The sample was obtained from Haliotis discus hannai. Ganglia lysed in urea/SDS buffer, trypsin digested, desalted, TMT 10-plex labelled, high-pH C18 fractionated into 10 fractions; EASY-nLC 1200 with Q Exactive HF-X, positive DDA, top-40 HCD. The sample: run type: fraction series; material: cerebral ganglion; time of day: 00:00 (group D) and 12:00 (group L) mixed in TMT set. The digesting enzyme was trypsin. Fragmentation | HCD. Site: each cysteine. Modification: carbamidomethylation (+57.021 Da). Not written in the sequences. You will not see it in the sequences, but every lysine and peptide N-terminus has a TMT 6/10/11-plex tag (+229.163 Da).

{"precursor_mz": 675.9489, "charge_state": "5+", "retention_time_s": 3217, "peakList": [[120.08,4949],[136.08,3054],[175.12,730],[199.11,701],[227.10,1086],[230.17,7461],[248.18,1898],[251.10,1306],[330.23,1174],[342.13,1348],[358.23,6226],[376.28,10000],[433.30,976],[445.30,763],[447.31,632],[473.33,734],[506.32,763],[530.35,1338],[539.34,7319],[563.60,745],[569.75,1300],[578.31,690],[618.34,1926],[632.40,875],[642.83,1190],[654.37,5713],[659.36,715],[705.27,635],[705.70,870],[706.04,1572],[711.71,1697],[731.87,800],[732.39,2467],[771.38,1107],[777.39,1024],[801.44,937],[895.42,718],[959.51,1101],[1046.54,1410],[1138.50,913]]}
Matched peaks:
m/z 376.28: y1
m/z 539.34: y2
m/z 654.37: y3
m/z 801.44: y4
m/z 777.39: y15^3+
m/z 358.23: b2
m/z 618.34: b4
m/z 732.39: b5
m/z 959.51: b7
m/z 1046.54: b8
m/z 642.83: b10^2+
m/z 771.38: b12^2+
m/z 711.71: b15^3+
m/z 330.23: a2
m/z 199.11: int. PE-CO
m/z 227.10: int. PE
m/z 342.13: int. PED
m/z 445.30: int. SK
m/z 705.27: int. PEDTFD
m/z 120.08: F immonium
m/z 136.08: Y immonium
m/z 230.17: intact tag
Call: GAPYNLNSHTQEFSKPEDTFDYK
How sure: 0.99
PTMs: only the fixed ones
Theoretical neutral mass: 3374.7028 Da
Precursor mass error: +1.6 ppm
Intensity explained: 78%
Cleavages seen: 12 of 22
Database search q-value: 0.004
Source protein: Hemocyanin type 1 (A0A7R6RYX0)
Position in protein: 1938-1960
Specificity: one end was not made by the enzyme